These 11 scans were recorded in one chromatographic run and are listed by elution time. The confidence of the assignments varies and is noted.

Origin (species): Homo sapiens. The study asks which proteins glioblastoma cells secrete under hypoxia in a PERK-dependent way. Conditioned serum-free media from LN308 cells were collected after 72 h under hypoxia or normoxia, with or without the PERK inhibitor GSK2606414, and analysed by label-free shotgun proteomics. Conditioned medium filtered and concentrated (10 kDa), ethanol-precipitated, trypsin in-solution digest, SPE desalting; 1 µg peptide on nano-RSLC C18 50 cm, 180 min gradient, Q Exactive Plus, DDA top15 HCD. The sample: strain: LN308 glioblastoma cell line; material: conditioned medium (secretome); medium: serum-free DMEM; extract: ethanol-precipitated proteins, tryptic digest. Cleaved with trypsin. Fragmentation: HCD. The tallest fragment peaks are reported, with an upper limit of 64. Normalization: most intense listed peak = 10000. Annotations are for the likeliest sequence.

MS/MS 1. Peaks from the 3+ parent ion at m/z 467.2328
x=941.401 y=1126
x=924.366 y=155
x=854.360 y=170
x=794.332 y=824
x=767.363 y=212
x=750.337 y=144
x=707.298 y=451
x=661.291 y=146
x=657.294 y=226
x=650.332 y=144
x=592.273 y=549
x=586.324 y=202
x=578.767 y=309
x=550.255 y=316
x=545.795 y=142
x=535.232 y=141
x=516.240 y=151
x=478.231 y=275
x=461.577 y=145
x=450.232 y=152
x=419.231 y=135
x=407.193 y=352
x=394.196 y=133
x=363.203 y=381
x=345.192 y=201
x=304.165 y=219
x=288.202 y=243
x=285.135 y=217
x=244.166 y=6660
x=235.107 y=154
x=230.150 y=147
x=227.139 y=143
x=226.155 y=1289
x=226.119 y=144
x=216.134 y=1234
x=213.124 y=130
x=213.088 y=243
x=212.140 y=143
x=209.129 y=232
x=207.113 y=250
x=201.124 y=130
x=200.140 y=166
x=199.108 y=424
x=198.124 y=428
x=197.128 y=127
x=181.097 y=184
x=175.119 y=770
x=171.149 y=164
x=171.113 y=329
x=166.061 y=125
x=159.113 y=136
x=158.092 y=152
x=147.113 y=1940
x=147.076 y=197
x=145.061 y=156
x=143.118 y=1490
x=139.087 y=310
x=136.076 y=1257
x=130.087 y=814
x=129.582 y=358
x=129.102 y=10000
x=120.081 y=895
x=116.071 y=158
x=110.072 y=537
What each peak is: 147.113 -> y1; 244.166 -> y2; 216.134 -> b2; 363.203 -> b3; 450.232 -> b4; 750.337 -> b7; 578.767 -> b10^2+; 129.102 -> y1-H2O; 130.087 -> y1-NH3; 226.155 -> y2-H2O; 227.139 -> y2-NH3; 198.124 -> b2-H2O; 199.108 -> b2-NH3; 345.192 -> b3-H2O; 661.291 -> b6-H2O; 407.193 -> int KYD; 478.231 -> int N[+0.9840]AKY; 120.081 -> Imm-F; 136.076 -> Imm-Y
First choice: SKFSNN[+0.9840]AKYDPK, about even, 50% or SKFSN[+0.9840]NAKYDPK, about even, 40%
Protein: Autotaxin (ENPP2, Q13822); Residues: 395-406; Precursor neutral mass: 1398.677 Da

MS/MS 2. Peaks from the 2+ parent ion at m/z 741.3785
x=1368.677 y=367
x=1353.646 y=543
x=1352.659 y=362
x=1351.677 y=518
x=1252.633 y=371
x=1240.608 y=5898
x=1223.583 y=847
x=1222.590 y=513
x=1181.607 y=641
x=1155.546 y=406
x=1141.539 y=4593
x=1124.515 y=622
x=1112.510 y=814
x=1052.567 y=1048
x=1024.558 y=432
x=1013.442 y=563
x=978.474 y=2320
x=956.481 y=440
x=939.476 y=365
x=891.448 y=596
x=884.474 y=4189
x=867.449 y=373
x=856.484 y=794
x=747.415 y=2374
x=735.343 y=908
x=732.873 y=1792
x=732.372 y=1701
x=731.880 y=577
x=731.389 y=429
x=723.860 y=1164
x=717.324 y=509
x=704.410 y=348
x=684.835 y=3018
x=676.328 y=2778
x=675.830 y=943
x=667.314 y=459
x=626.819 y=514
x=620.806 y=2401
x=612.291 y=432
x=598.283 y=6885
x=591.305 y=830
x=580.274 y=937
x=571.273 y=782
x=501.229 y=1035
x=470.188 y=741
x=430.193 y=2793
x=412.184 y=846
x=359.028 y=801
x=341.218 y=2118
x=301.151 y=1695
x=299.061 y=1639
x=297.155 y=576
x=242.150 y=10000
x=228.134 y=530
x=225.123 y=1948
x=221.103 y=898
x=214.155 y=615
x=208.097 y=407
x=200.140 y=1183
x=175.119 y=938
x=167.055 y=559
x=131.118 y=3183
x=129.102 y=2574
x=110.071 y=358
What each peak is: 301.151 -> y3; 430.193 -> y4; 501.229 -> y5; 598.283 -> y6; 735.343 -> y7; 891.448 -> y8; 978.474 -> y9; 1141.539 -> y10; 571.273 -> y10^2+; 1240.608 -> y11; 620.806 -> y11^2+; 1368.677 -> y12; 684.835 -> y12^2+; 242.150 -> b2; 341.218 -> b3; 747.415 -> b6; 884.474 -> b7; 1052.567 -> b9; 1181.607 -> b10; 129.102 -> y1-H2O; 412.184 -> y4-H2O; 580.274 -> y6-H2O; 1124.515 -> y10-NH3; 1222.590 -> y11-H2O; 1223.583 -> y11-NH3; 612.291 -> y11-NH3^2+; 675.830 -> y12-H2O^2+; 676.328 -> y12-NH3^2+; 225.123 -> b2-NH3; 867.449 -> b7-NH3; 214.155 -> a2; 856.484 -> a7; 732.372 -> precursor-H2O^2+; 732.873 -> precursor-NH3^2+; 200.140 -> int QV-CO; 228.134 -> int QV; 110.071 -> Imm-H
First choice: IQVYSRHPAEN[-17.0265]GK, more likely than not, 75%
Precursor neutral mass: 1480.742 Da

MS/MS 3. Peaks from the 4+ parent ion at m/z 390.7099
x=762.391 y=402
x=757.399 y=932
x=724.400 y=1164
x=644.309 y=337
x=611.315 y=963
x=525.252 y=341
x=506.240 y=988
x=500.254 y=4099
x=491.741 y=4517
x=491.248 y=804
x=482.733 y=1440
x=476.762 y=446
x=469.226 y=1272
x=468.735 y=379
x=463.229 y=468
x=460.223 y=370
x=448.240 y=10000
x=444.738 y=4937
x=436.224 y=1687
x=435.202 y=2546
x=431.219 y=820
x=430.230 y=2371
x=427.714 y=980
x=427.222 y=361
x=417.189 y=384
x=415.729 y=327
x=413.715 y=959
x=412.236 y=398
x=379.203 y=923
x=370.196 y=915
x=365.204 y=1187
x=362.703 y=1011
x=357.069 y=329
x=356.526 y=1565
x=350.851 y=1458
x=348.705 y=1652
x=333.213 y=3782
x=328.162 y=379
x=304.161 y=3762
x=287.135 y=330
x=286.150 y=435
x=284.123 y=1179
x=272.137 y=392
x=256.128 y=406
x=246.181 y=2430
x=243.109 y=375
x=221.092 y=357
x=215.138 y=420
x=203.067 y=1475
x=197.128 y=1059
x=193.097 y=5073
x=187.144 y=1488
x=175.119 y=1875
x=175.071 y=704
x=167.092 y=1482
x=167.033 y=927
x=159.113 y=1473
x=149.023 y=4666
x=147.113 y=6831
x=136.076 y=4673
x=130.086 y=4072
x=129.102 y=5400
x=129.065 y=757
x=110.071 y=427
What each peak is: 147.113 -> y1; 246.181 -> y2; 333.213 -> y3; 448.240 -> y4; 221.092 -> b2; 272.137 -> b4^2+; 644.309 -> b5; 757.399 -> b6; 379.203 -> b6^2+; 436.224 -> b7^2+; 500.254 -> b8^2+; 129.102 -> y1-H2O; 130.086 -> y1-NH3; 430.230 -> y4-H2O; 525.252 -> b4-H2O; 370.196 -> b6-H2O^2+; 427.222 -> b7-H2O^2+; 427.714 -> b7-NH3^2+; 491.248 -> b8-H2O^2+; 491.741 -> b8-NH3^2+; 193.097 -> a2; 175.071 -> int DS-CO; 187.144 -> int TL-CO; 197.128 -> int TL-H2O; 203.067 -> int DS; 215.138 -> int TL; 243.109 -> int NQ; 110.071 -> Imm-H; 136.076 -> Imm-Y
First choice: GYKH[+57.0215]TLNQIDSVK, about even, 40% or [+57.0215]-GYKHTLNQIDSVK, less likely, 20% or GYK[+57.0215]HTLNQIDSVK, less likely, 10%
Precursor neutral mass: 1558.810 Da

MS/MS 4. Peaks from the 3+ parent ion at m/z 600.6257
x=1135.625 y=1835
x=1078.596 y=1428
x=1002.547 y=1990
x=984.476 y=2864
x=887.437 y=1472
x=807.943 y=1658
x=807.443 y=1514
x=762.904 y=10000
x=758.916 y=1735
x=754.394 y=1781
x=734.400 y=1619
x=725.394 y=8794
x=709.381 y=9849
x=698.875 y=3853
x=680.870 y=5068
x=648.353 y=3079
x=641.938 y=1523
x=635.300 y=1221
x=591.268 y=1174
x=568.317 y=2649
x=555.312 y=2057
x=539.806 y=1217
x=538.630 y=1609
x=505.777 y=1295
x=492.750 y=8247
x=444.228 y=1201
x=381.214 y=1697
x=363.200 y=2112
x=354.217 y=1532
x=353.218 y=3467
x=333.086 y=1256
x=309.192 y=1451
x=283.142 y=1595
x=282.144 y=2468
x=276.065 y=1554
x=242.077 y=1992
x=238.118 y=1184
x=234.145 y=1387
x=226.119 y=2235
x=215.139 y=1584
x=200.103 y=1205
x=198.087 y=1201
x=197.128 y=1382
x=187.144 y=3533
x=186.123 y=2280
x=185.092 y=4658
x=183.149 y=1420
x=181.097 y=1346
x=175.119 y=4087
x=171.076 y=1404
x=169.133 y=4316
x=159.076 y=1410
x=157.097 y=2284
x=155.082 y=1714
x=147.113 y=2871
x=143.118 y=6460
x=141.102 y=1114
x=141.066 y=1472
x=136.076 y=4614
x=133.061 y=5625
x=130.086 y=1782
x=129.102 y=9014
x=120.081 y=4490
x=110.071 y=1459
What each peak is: 175.119 -> y1; 505.777 -> y8^2+; 555.312 -> y9^2+; 648.353 -> y10^2+; 698.875 -> y11^2+; 734.400 -> y12^2+; 762.904 -> y13^2+; 276.065 -> b2; 333.086 -> b3; 725.394 -> y12-H2O^2+; 754.394 -> y13-NH3^2+; 110.071 -> Imm-H
First choice: DC[+57.0215]GATWVVLGH[+57.0215]SERR, about even, 60% or DC[+57.0215]GATWVVLGHSE[+57.0215]RR, less likely, 5%
Precursor neutral mass: 1798.855 Da

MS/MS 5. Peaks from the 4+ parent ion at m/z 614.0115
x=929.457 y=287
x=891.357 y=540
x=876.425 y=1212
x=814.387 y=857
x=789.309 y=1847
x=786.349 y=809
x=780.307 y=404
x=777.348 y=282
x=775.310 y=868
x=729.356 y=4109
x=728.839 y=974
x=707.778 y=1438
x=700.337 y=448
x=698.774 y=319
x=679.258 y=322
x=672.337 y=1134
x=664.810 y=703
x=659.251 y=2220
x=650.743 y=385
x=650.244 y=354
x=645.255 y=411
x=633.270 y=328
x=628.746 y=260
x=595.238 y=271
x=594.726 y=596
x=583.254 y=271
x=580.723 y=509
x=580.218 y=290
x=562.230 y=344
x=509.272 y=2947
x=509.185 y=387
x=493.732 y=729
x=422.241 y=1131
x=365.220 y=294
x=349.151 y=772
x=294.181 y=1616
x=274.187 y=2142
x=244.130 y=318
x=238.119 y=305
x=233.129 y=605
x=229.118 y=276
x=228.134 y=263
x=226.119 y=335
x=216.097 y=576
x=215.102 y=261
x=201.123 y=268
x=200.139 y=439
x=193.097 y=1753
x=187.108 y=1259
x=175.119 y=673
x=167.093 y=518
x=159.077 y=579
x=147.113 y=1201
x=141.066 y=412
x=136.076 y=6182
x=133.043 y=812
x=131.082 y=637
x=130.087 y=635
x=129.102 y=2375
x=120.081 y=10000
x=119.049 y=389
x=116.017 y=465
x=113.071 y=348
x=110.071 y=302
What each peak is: 147.113 -> y1; 294.181 -> y2; 365.220 -> y3; 422.241 -> y4; 509.272 -> y5; 672.337 -> y6; 729.356 -> y7; 876.425 -> y8; 159.077 -> b2; 562.230 -> b5; 633.270 -> b6; 594.726 -> b10^2+; 659.251 -> b11^2+; 707.778 -> b12^2+; 789.309 -> b13^2+; 891.357 -> b15^2+; 129.102 -> y1-H2O; 130.087 -> y1-NH3; 141.066 -> b2-H2O; 650.244 -> b11-H2O^2+; 650.743 -> b11-NH3^2+; 698.774 -> b12-H2O^2+; 780.307 -> b13-H2O^2+; 131.082 -> a2; 216.097 -> int SGA; 244.130 -> int DK; 110.071 -> Imm-H; 120.081 -> Imm-F; 133.043 -> Imm-C(cam); 136.076 -> Imm-Y
First choice: GTDKC[+57.0215]AC[+57.0215]SNH[+57.0215]EPYFGYSGAFK, more likely than not, 70%
Precursor neutral mass: 2452.017 Da

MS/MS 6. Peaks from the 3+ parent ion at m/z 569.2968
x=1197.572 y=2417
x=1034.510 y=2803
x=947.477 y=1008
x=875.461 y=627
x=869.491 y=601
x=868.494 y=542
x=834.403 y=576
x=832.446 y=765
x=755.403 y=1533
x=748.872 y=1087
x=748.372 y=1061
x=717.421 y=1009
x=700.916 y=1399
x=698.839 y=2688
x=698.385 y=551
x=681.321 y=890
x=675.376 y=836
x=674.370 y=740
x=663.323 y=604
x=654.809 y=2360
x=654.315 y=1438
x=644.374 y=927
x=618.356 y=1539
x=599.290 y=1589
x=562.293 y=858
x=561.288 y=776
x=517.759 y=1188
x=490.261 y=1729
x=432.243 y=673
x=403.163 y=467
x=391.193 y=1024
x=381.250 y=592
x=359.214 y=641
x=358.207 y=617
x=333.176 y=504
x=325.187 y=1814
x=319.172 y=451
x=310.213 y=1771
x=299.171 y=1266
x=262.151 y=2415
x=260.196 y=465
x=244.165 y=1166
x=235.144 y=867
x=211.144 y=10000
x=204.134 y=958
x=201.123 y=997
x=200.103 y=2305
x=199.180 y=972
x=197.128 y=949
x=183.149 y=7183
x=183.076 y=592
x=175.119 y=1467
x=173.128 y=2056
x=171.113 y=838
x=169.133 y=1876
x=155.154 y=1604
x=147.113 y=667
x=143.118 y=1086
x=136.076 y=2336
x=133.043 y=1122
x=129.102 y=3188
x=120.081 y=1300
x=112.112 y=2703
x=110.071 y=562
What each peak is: 175.119 -> y1; 262.151 -> y2; 391.193 -> y3; 490.261 -> y4; 618.356 -> y5; 717.421 -> y6; 359.214 -> y6^2+; 832.446 -> y7; 947.477 -> y8; 1034.510 -> y9; 517.759 -> y9^2+; 1197.572 -> y10; 599.290 -> y10^2+; 663.323 -> y11^2+; 698.839 -> y12^2+; 748.372 -> y13^2+; 211.144 -> b2; 310.213 -> b3; 381.250 -> b4; 654.315 -> y11-H2O^2+; 654.809 -> y11-NH3^2+; 112.112 -> a1; 183.149 -> a2; 143.118 -> int AV-CO; 171.113 -> int AV; 200.103 -> int AQ; 299.171 -> int VAQ; 136.076 -> Imm-Y; 748.872 -> y13^2+ iso1
First choice: [+26.0157]-IAVAQYSDDVKVESR, highly likely, 85%
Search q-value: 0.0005; Protein: Collagen alpha-3(VI) chain (COL6A3, P12111); Residues: 875-889; Precursor neutral mass: 1704.869 Da

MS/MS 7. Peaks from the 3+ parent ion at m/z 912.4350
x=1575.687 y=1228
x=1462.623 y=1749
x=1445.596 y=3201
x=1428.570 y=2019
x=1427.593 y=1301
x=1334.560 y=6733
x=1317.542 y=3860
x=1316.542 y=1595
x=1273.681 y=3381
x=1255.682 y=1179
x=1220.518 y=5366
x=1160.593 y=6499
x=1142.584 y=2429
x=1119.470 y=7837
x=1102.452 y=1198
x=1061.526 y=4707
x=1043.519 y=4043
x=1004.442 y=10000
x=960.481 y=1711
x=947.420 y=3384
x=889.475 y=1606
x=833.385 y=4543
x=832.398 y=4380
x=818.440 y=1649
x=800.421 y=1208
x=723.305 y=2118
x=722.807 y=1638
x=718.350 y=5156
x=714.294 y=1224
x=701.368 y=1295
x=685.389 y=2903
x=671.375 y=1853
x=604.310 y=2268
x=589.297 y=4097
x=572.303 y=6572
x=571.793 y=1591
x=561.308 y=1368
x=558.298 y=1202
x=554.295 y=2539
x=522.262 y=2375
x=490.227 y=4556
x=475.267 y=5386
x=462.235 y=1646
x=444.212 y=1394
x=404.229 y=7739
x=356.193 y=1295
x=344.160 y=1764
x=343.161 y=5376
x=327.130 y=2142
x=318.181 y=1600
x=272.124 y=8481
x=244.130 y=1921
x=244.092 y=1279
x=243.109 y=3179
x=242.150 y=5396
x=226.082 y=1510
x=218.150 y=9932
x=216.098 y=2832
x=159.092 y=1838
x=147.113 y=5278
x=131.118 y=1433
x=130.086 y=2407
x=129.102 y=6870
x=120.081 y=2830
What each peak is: 147.113 -> y1; 218.150 -> y2; 404.229 -> y3; 475.267 -> y4; 604.310 -> y5; 718.350 -> y6; 832.398 -> y7; 947.420 -> y8; 1004.442 -> y9; 1119.470 -> y10; 1220.518 -> y11; 1334.560 -> y12; 1462.623 -> y13; 272.124 -> b3; 343.161 -> b4; 490.227 -> b5; 589.297 -> b6; 960.481 -> b9; 1061.526 -> b10; 1160.593 -> b11; 1273.681 -> b12; 701.368 -> b13^2+; 129.102 -> y1-H2O; 130.086 -> y1-NH3; 1102.452 -> y10-NH3; 1316.542 -> y12-H2O; 1317.542 -> y12-NH3; 1445.596 -> y13-NH3; 722.807 -> y13-H2O^2+; 723.305 -> y13-NH3^2+; 1043.519 -> b10-H2O; 522.262 -> b10-H2O^2+; 1142.584 -> b11-H2O; 571.793 -> b11-H2O^2+; 244.130 -> a3; 462.235 -> a5; 216.098 -> int NT; 242.150 -> int IQ; 243.109 -> int QN; 244.092 -> int DQ; 318.181 -> int VAF; 356.193 -> int IQN; 444.212 -> int DQTV; 120.081 -> Imm-F; 159.092 -> Imm-W
First choice: GDVAFVKDQTVIQNTDGN[+0.9840]NNEAWAK, about even, 55% or GDVAFVKDQTVIQNTDGNN[+0.9840]NEAWAK, about even, 40%
Protein: Serotransferrin (TF, Q29443); Residues: 554-578; Precursor neutral mass: 2734.283 Da

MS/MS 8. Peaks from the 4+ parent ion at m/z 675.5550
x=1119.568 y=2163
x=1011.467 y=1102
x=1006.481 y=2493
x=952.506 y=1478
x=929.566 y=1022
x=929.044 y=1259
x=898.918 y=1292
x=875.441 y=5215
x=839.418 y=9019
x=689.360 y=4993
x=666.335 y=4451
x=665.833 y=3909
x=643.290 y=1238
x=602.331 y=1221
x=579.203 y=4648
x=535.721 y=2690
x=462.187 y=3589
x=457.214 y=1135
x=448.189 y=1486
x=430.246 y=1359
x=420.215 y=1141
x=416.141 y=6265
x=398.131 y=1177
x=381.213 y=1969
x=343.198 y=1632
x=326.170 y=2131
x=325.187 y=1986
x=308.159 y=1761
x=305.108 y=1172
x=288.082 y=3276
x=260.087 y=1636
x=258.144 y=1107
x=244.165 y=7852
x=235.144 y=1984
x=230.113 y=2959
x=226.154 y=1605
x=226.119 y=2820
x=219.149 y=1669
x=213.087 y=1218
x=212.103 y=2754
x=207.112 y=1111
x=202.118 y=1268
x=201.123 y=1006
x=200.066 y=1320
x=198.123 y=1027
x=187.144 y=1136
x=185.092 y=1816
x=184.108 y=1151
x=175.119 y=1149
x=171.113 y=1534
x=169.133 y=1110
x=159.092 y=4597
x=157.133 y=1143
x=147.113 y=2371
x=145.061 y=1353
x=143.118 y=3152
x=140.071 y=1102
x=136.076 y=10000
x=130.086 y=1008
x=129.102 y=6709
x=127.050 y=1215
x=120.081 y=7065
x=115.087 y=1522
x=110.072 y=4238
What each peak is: 147.113 -> y1; 839.418 -> y7; 420.215 -> y7^2+; 952.506 -> y8; 898.918 -> y15^2+; 1011.467 -> y17^2+; 288.082 -> b2; 416.141 -> b3; 579.203 -> b4; 129.102 -> y1-H2O; 130.086 -> y1-NH3; 398.131 -> b3-H2O; 145.061 -> a1; 260.087 -> a2; 325.187 -> int VPQ; 110.072 -> Imm-H; 120.081 -> Imm-F; 136.076 -> Imm-Y
First choice: [+57.0215]-DDQYVPQC[+57.0215]DDLGHFIPLQC[+57.0215]HGK, less likely, 35%
Precursor neutral mass: 2698.191 Da

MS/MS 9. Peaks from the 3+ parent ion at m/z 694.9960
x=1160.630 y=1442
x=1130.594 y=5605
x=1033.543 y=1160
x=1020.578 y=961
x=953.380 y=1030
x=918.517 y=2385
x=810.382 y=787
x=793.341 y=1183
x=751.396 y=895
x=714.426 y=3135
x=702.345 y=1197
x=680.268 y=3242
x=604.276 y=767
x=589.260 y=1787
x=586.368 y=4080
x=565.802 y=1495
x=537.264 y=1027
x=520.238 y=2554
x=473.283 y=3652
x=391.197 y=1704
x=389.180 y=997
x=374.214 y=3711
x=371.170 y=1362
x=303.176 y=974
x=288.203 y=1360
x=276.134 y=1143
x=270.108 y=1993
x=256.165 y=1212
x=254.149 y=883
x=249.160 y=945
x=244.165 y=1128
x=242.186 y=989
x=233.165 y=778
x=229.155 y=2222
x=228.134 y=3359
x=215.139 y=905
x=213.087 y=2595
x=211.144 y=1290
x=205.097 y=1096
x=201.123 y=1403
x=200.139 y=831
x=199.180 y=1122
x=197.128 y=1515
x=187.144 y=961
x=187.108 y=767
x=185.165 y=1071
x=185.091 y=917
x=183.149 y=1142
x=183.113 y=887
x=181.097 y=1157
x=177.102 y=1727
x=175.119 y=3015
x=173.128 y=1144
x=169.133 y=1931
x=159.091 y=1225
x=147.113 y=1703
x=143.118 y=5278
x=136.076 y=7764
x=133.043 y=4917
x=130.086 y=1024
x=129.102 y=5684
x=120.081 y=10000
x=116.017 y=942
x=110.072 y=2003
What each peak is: 175.119 -> y1; 303.176 -> y2; 374.214 -> y3; 473.283 -> y4; 586.368 -> y5; 714.426 -> y6; 918.517 -> y8; 1033.543 -> y9; 1130.594 -> y10; 565.802 -> y10^2+; 228.134 -> b2; 391.197 -> b3; 520.238 -> b4; 680.268 -> b5; 953.380 -> b7; 143.118 -> a1; 200.139 -> a2; 177.102 -> int GF-CO; 185.091 -> int PD-CO; 205.097 -> int GF; 213.087 -> int PD; 270.108 -> int PDG; 276.134 -> int FQ; 120.081 -> Imm-F; 133.043 -> Imm-C(cam); 136.076 -> Imm-Y
First choice: [+57.0215]-IGYEC[+57.0215]LC[+57.0215]PDGFQLVAQR, more likely than not, 70%
Precursor neutral mass: 2081.966 Da

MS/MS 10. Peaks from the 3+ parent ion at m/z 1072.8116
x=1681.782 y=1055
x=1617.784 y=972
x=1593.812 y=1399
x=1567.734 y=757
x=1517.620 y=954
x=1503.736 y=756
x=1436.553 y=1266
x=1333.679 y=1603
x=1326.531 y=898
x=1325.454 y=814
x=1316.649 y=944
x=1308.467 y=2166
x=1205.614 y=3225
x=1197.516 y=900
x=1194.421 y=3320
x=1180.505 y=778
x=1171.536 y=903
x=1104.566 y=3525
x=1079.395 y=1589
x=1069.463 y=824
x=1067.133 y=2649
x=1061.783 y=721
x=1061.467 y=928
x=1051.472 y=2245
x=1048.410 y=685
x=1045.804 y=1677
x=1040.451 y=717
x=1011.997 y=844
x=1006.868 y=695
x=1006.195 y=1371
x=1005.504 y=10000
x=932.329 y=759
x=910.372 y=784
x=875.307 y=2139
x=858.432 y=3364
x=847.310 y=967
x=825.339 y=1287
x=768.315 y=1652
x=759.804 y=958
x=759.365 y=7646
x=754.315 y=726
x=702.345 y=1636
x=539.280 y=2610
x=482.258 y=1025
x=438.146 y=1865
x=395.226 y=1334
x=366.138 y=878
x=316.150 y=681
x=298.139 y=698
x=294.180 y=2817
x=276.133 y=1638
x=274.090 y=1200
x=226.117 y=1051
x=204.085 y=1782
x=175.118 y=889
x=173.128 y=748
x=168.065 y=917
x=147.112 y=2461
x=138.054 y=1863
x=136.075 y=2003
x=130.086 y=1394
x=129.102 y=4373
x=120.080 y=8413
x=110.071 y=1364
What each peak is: 147.112 -> y1; 294.180 -> y2; 395.226 -> y3; 482.258 -> y4; 539.280 -> y5; 702.345 -> y6; 759.365 -> y7; 858.432 -> y8; 1005.504 -> y9; 1104.566 -> y10; 1205.614 -> y11; 1333.679 -> y12; 1567.734 -> y14; 1681.782 -> y15; 1011.997 -> y18^2+; 438.146 -> b3; 875.307 -> b7; 932.329 -> b8; 1079.395 -> b9; 1194.421 -> b10; 1308.467 -> b11; 1436.553 -> b12; 768.315 -> b13^2+; 825.339 -> b14^2+; 129.102 -> y1-H2O; 130.086 -> y1-NH3; 1316.649 -> y12-NH3; 1503.736 -> y14-CH4SO; 1617.784 -> y15-CH4SO; 1517.620 -> b13-H2O; 759.804 -> b13-NH3^2+; 1048.410 -> b18-NH3^2+; 847.310 -> a7; 1051.472 -> precursor-CH4SO^3+; 1067.133 -> precursor-NH3^3+; 276.133 -> int FQ; 110.071 -> Imm-H; 120.080 -> Imm-F; 136.075 -> Imm-Y
First choice: C[+39.9949]FFQGDHGFDNKVNSM[+15.9949]QTVFVGYGSTFK, more likely than not, 70%
Precursor neutral mass: 3215.413 Da

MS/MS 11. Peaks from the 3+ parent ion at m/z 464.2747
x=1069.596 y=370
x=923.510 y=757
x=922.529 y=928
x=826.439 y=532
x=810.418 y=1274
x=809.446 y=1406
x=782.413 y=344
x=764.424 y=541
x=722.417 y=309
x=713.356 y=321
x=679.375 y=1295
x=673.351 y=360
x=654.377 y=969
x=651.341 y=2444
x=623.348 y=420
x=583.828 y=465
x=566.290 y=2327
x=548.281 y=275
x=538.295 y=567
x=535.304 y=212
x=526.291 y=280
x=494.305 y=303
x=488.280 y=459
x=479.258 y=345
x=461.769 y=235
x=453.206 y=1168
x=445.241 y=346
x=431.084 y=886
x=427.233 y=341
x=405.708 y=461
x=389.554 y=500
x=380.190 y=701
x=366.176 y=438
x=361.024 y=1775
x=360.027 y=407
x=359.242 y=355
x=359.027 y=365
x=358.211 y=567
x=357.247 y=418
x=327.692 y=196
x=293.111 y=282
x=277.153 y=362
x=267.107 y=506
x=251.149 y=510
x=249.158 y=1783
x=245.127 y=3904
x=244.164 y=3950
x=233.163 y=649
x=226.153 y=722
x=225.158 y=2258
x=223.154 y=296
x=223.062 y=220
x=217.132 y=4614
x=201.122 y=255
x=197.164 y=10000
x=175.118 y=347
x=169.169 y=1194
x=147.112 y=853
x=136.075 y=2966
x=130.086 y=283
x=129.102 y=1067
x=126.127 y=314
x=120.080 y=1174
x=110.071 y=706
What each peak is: 147.112 -> y1; 244.164 -> y2; 357.247 -> y3; 494.305 -> y4; 623.348 -> y5; 722.417 -> y6; 809.446 -> y7; 922.529 -> y8; 461.769 -> y8^2+; 1069.596 -> y9; 535.304 -> y9^2+; 583.828 -> y10^2+; 389.554 -> y10^3+; 225.158 -> b2; 129.102 -> y1-H2O; 130.086 -> y1-NH3; 226.153 -> y2-H2O; 197.164 -> a2; 358.211 -> int PFI; 366.176 -> int VEH; 380.190 -> int EHI; 445.241 -> int PFIS; 453.206 -> int SVEH; 479.258 -> int VEHI; 673.351 -> int PFISVE; 110.071 -> Imm-H; 120.080 -> Imm-F
First choice: [+26.0157]-VVPFISVEHIPK, more likely than not, 80%
Precursor neutral mass: 1389.802 Da